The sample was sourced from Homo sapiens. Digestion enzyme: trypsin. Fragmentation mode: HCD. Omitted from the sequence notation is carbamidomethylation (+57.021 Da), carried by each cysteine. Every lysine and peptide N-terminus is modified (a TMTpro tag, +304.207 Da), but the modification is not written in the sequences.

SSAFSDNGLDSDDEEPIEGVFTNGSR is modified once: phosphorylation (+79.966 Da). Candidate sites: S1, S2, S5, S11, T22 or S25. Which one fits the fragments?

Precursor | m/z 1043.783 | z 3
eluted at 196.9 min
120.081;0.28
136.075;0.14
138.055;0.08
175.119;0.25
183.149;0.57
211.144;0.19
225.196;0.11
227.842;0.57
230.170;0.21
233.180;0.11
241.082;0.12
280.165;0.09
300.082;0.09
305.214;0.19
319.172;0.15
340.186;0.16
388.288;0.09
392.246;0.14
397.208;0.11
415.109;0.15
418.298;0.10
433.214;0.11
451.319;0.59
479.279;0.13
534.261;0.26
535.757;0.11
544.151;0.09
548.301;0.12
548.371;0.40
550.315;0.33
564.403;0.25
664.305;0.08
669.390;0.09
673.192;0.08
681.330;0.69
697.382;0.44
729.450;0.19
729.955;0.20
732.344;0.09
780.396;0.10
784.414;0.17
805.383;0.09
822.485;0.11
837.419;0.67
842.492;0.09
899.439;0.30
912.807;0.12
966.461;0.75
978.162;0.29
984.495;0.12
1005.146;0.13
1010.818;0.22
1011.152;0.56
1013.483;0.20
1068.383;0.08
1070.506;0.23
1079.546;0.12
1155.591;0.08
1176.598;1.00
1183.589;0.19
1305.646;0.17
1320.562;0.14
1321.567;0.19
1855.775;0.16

The site of modification is S11; the peptide is SSAFSDNGLDS[Phospho]DDEEPIEGVFTNGSR. It is S11, and not S5, that fits b6 at 899.439, b7 at 1013.483 and b8 at 1070.506. On the basis of b3 at 550.315, b4 at 697.382 and b6 at 899.439, the site that fits is S11, not S2. Localization to S11 is in line with b3 at 550.315, b4 at 697.382 and b6 at 899.439; localization to S1 is not.

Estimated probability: 0.99
Annotated peaks: 1176.598 is y11 | 966.461 is y9 | 681.330 is y6 | 837.419 is y8 | 183.149 is internal PI-CO | 697.382 is b4 | 550.315 is b3 | 899.439 is b6 | 120.081 is imm(F) | 534.261 is y5 | 175.119 is y1 | 1070.506 is b8 | 1013.483 is b7 | 211.144 is internal PI | 1183.589 is b9 | 305.214 is intact tag | 784.414 is b5 | 1305.646 is y12 | 340.186 is internal EPI | 1855.775 is b15-H3PO4 | 319.172 is y3 | 1320.562 is y25-H3PO4++ | 392.246 is b1 | 479.279 is b2 | 1079.546 is y10 | 397.208 is internal PIEG | 433.214 is y4 | 780.396 is y7 | 669.390 is a4 | 1155.591 is a9 | 664.305 is y6-NH3